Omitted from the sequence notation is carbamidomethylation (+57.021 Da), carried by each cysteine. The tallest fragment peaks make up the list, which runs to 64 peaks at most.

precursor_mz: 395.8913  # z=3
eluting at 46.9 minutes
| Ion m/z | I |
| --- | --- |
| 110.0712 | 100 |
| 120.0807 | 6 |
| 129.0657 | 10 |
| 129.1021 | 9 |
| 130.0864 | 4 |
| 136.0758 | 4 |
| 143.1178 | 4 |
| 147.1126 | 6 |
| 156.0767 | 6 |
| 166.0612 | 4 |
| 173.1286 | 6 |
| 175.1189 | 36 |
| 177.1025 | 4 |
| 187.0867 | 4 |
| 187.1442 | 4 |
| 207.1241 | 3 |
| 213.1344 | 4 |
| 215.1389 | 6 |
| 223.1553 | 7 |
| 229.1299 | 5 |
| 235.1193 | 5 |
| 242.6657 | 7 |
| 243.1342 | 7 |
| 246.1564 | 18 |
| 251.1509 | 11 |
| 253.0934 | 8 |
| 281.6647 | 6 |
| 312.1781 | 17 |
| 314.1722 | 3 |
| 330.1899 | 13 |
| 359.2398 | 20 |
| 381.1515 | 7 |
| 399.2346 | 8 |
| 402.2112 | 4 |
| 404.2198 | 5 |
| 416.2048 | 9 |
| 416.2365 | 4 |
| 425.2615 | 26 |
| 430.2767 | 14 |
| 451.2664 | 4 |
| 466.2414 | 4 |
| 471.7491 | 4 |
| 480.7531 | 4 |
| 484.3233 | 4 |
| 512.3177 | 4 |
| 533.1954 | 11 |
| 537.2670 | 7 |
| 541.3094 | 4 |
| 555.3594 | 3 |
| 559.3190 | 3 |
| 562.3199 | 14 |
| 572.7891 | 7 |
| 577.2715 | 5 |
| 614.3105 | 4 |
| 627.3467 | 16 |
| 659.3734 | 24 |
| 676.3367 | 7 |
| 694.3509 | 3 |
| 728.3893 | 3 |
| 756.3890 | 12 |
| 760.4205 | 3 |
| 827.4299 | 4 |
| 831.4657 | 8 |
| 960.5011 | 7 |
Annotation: 175.12 [y1 +R] | 246.16 [y2 +A] | 359.24 [y3 +I] | 430.28 [y4 +A] | 559.32 [y5 +E] | 399.23 [b3 +LRE] | 512.32 [b4 +I] | 627.35 [b5 +D] | 314.17 [b5++] | 756.39 [b6 +E] | 827.43 [b7 +A] | 229.13 [y2-NH3] | 541.31 [y5-H2O] | 484.32 [a4] | 728.39 [a6]
Hits: {"LREIDEAIAR": "confident, 99%"}
Mass error: +0.6 ppm
Residues whose order the peaks leave open: L1-E3
Another precursor seems to contribute: AGADHITVHLEATPHIHR, charge 5, m/z 395.81; its peaks: 129.07 [b2] | 312.18 [y2] | 425.26 [y3] | 562.32 [y4] | 659.37 [y5] | 760.42 [y6] | 960.50 [y8]

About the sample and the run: Proteins were digested with trypsin. The measurements used Orbitrap Exploris 480 as the mass spectrometer and HCD for fragmentation.